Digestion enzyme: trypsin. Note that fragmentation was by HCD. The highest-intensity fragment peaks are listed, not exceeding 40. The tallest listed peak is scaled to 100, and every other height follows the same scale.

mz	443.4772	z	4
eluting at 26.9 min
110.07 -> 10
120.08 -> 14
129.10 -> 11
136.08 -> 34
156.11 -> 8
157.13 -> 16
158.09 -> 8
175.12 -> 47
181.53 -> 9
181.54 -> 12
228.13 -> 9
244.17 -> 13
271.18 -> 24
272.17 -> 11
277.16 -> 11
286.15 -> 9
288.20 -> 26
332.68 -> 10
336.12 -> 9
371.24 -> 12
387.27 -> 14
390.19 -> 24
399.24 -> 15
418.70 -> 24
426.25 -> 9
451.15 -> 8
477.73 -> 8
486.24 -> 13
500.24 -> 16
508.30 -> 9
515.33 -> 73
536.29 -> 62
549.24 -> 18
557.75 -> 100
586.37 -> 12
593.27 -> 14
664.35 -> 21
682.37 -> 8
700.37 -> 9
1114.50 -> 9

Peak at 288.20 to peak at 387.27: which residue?
The interval measures 99.07 and matches valine (V), residue mass 99.07.

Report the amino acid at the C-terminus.
Residue: arginine (R).

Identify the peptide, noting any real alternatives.
REIHQN[+0.9840]GYDAAAGVIR
Certainty: near certain

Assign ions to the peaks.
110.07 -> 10 Imm-H
120.08 -> 14 n/a
129.10 -> 11 n/a
136.08 -> 34 Imm-Y
156.11 -> 8 n/a
157.13 -> 16 n/a
158.09 -> 8 y1-NH3
175.12 -> 47 y1
181.53 -> 9 n/a
181.54 -> 12 n/a
228.13 -> 9 internal AGV
244.17 -> 13 n/a
271.18 -> 24 y2-NH3
272.17 -> 11 n/a
277.16 -> 11 n/a
286.15 -> 9 b2
288.20 -> 26 y2
332.68 -> 10 b5(2+)
336.12 -> 9 internal N[+0.9840]GY
371.24 -> 12 a3
387.27 -> 14 y3
390.19 -> 24 b6(2+)
399.24 -> 15 b3
418.70 -> 24 b7(2+)
426.25 -> 9 n/a
451.15 -> 8 internal N[+0.9840]GYD
477.73 -> 8 n/a
486.24 -> 13 n/a
500.24 -> 16 b8(2+)
508.30 -> 9 a4
515.33 -> 73 y5
536.29 -> 62 b4
549.24 -> 18 n/a
557.75 -> 100 b9(2+)
586.37 -> 12 y6
593.27 -> 14 b10(2+)
664.35 -> 21 b5
682.37 -> 8 n/a
700.37 -> 9 n/a
1114.50 -> 9 b9

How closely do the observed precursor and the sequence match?
Calc. m/z 443.4775, error -0.7 ppm.